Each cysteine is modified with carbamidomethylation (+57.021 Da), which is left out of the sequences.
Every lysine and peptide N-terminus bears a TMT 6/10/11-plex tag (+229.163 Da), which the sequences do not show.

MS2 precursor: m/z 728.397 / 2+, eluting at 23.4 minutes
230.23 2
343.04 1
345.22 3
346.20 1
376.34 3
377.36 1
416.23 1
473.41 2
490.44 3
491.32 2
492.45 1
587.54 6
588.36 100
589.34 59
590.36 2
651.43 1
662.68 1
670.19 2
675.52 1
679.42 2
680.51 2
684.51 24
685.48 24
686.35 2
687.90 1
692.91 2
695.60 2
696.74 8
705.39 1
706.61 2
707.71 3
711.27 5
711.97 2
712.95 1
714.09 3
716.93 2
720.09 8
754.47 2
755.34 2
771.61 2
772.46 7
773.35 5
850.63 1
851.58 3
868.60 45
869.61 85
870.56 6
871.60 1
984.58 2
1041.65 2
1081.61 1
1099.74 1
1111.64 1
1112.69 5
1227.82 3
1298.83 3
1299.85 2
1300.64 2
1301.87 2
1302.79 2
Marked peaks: 376.34 -> y1, 490.44 -> y2, 587.54 -> y3, 684.51 -> y4, 868.60 -> y6, 345.22 -> b1, 588.36 -> b4, 685.48 -> b5, 772.46 -> b6, 869.61 -> b7, 686.35 -> b5 M+1, 870.56 -> b7 M+1
Plausible peptides:
#1 DAGDPSPPNK | high
Monoisotopic mass: 1454.7771 Da
Share of listed intensity explained: 65%
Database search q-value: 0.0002
Source protein: WW domain-containing adapter protein with coiled-coil (WAC, Q9BTA9)
Protein's organism: Homo sapiens
Order not shown by the fragments: A2-D4

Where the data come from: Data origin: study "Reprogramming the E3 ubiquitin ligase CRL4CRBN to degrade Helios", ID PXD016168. Origin (species): Homo sapiens. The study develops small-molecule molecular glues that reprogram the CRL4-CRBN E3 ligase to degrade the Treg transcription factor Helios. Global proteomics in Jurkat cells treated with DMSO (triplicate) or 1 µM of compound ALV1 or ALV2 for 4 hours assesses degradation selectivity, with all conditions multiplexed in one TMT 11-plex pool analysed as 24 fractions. Urea lysis, reduction/alkylation, methanol/chloroform precipitation, LysC/trypsin digestion, TMT 11-plex labelling, high-pH reversed-phase fractionation into 24 pooled fractions; nanoLC 190 min gradient on Orbitrap Fusion Lumos. The sample: run type: fraction series; strain: Jurkat; material: cells; health: T-cell acute lymphoblastic leukemia cell line; time: 4 hours; tmt channels: vehicle (DMSO) x3, ALV1 1 µM, ALV2 1 µM; fraction: 18. Proteins were cut into peptides with trypsin. Acquired on Orbitrap Fusion Lumos with CID. MS2 resolution: low (0.5 m/z tolerance).